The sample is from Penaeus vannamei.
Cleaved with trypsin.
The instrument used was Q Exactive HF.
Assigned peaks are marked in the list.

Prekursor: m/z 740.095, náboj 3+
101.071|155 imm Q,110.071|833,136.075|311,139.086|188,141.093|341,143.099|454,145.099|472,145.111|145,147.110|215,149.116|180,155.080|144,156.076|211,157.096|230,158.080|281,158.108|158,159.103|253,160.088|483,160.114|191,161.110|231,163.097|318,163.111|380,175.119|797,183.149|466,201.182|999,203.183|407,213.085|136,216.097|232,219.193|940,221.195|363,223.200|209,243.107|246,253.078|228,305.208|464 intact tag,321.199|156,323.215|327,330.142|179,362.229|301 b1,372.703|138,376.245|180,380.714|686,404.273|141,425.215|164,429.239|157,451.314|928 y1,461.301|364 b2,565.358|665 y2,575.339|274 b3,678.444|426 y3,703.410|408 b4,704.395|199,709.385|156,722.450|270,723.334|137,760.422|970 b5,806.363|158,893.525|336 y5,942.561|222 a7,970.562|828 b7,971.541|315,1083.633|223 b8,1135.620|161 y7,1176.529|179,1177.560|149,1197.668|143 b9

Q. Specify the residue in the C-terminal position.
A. The residue is lysine (K).

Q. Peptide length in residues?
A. The peptide is 15 residues long.

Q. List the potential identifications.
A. (itraq8)-GVNQGPIINQSQLNK(itraq8) (high, 99%)